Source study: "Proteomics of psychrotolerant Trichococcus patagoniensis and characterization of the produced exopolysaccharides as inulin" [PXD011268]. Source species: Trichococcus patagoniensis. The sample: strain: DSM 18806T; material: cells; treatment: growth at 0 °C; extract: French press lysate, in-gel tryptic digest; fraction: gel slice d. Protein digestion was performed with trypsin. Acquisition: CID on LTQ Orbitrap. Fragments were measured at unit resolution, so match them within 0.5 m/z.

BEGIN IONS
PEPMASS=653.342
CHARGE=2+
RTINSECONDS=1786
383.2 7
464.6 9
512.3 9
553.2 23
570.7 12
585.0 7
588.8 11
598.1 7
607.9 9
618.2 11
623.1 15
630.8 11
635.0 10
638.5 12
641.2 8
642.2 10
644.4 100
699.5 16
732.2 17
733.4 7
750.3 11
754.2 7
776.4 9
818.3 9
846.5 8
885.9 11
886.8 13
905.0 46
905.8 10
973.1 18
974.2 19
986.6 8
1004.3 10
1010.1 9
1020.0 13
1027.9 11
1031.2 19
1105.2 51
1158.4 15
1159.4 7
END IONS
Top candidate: TVTVEEINAAMK (confident)
Calculated monoisotopic mass: 1304.6646 Da
Organism: Trichococcus patagoniensis
Ion assignments: 383.2 b4-H2O | 512.3 b5-H2O | 553.2 y10++ | 641.2 b6-H2O | 644.4 precursor-H2O++ | 754.2 b7-H2O | 776.4 y7 | 905.0 y8 | 986.6 y9-H2O | 1004.3 y9 | 1105.2 y10